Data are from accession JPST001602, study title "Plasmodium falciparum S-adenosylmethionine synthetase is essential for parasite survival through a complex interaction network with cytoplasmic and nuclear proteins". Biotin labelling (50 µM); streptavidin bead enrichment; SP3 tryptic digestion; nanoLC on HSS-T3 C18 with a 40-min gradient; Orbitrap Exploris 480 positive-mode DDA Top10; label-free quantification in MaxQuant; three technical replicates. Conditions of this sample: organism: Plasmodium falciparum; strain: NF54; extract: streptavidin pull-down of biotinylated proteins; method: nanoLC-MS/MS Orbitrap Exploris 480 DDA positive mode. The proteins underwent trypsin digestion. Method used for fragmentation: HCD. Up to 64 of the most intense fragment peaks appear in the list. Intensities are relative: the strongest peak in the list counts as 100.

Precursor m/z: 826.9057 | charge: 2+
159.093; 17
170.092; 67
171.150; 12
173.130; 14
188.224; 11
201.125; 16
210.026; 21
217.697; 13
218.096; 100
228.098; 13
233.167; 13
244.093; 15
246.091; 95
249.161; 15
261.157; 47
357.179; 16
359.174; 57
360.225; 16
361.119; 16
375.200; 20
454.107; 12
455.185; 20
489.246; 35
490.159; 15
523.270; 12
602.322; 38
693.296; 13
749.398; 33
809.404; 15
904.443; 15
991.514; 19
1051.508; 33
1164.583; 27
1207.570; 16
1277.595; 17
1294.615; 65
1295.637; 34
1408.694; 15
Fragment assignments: 261.157: y2 +NK; 375.200: y3 +N; 489.246: y4 +N; 602.322: y5 +L; 749.398: y6 +F; 991.514: y8 +EI; 1294.615: y11 +SSE; 246.091: b2 +NM; 359.174: b3 +L; 1164.583: b10; 1277.595: y11-17; 218.096: a2; 173.130: internal LS-28; 201.125: internal LS
Proposed peptide: NMLSSEEIFLNNNK
Assignment confidence: very strong
Formula: C70H113N19O25S | Calculated mass: 1651.7876 Da | Precursor mass error: +5.6 ppm | Explained intensity: 57% | Bond coverage: 8 of 13 | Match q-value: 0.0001 | Residues the ladder does not order: N1-M2, S4-E6, E7-I8, N13-K14
Probable second peptide in the scan: DMNELFNDDSIVNK/2 at m/z 827.38, with 360.225: y3; 361.119: b3; 490.159: b4; 904.443: y8; 1051.508: y9